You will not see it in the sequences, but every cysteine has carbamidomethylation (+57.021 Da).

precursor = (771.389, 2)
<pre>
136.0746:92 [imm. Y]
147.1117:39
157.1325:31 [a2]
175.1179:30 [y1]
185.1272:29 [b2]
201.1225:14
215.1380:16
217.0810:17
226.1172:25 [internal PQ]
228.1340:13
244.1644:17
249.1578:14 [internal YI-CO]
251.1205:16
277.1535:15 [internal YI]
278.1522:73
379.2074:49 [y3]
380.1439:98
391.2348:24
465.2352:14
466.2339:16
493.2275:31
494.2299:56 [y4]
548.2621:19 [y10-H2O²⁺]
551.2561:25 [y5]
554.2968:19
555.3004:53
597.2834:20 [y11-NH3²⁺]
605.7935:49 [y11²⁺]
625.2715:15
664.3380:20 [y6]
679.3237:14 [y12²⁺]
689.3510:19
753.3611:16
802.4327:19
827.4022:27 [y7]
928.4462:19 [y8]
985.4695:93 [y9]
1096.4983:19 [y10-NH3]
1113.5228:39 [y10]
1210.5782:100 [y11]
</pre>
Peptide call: AIFPQGTYIGDGFR
Estimated confidence: secure
Mods: none; Chemical formula: C72H104N18O20; Matched intensity: 60%; Backbone bonds with an ion: 11 of 13; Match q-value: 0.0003

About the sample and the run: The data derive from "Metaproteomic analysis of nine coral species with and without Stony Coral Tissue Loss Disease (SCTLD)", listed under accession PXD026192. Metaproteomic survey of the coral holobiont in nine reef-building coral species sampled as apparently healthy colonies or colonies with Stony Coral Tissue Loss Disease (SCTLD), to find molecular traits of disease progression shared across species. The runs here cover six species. Coral skeleton with tissue was lysed in 5% SDS by brushing and tip sonication, then reduced (DTT), alkylated (CAA) and trypsin-digested on micro S-traps; label-free bottom-up LC-MS/MS on an Orbitrap Fusion Lumos. Proteolysis was carried out with trypsin. Mass spectrometer used: Orbitrap Fusion Lumos.